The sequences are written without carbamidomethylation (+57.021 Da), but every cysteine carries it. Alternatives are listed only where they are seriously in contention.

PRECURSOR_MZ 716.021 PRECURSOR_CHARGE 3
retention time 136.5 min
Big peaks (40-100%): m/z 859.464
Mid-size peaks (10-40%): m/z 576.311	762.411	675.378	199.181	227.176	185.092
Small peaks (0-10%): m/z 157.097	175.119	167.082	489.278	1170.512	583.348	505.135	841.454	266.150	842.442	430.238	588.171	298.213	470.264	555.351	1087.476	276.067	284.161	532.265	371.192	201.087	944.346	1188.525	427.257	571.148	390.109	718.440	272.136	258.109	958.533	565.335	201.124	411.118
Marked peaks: 175.119 [y1] | 489.278 [y4] | 576.311 [y5] | 675.378 [y6] | 762.411 [y7] | 859.464 [y8] | 430.238 [y8++] | 958.533 [y9] | 227.176 [b2] | 298.213 [b3] | 427.257 [b4] | 583.348 [b6] | 1087.476 [b10] | 1188.525 [b11] | 272.136 [y2-NH3] | 841.454 [y8-H2O] | 842.442 [y8-NH3] | 565.335 [b6-H2O] | 1170.512 [b11-H2O] | 199.181 [a2] | 555.351 [a6] | 157.097 [internal GV] | 167.082 [internal PS-H2O] | 185.092 [internal PS] | 201.087 [internal AE] | 201.124 [internal TV] | 258.109 [internal AEG] | 266.150 [internal VPS-H2O] | 276.067 [internal CD] | 284.161 [internal VPS] | 371.192 [internal LAEG] | 390.109 [internal CDN] | 505.135 [internal CDND]
Possible identities: {"LLAEGVCDNDTVPSVSSINR": 0.99}
Mods: only the fixed ones; Molecular formula: C88H148N26O34S; Explained intensity: 94%; Backbone bonds with an ion: 12 of 19; Precursor neutral mass: 2145.041 Da; Order not fixed by the main ion series: G5-V6, C7-D10, S17-N19

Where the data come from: Sample: Homo sapiens. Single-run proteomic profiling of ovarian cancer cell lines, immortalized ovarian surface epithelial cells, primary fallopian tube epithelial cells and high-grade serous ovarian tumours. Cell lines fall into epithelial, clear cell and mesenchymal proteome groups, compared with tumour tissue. Sample conditions: material: cell line; strain: OVCAR3. Digestion enzyme: trypsin. Fragmentation: HCD.